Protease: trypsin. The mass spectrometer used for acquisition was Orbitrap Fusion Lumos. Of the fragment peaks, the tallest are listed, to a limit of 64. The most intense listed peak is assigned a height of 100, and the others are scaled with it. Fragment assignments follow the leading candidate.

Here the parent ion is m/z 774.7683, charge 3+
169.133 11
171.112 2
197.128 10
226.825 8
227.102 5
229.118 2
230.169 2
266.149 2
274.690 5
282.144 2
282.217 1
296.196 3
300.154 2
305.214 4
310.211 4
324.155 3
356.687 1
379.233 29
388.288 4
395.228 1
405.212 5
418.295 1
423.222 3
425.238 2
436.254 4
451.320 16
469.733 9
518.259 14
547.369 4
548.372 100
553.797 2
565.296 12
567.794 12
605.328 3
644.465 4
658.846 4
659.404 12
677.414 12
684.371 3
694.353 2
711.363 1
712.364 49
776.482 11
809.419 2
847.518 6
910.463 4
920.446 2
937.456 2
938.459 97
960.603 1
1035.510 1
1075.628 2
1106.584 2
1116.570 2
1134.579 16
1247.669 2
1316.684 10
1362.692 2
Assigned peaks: 451.32 (y1 +K[+304.2071]); 548.37 (y2 +P); 274.69 (y2++); 677.41 (y3 +E); 776.48 (y4 +V); 847.52 (y5 +A); 960.60 (y6 +I); 1075.63 (y7 +S[+27.9949]); 436.25 (b1 +[+304.2071]-M); 565.30 (b2 +E); 712.36 (b3 +F); 809.42 (b4 +P); 938.46 (b5 +E); 1035.51 (b6 +P); 1134.58 (b7 +V); 1247.67 (b8 +I); 1362.69 (b9 +S[+27.9949]); 659.40 (y3-H2O); 694.35 (b3-H2O); 920.45 (b5-H2O); 1116.57 (b7-H2O); 684.37 (a3); 910.46 (a5); 1106.58 (a7); 169.13 (internal PV-CO); 171.11 (internal AV); 197.13 (internal PV); 227.10 (internal PE); 229.12 (internal IS[+27.9949]); 282.14 (internal S[+27.9949]IA-H2O); 300.15 (internal S[+27.9949]IA); 310.21 (internal PVI); 324.16 (internal PEP); 423.22 (internal PEPV); 425.24 (internal PVIS[+27.9949]); 305.21 (intact tag)
Suggested sequence: [+304.2071]-MEFPEPVIS[+27.9949]IAVEPK[+304.2071]
Reliability: fairly confident
Monoisotopic mass: 2321.2838 Da | Precursor error: -0.3 ppm | Observed mass: 2321.283 Da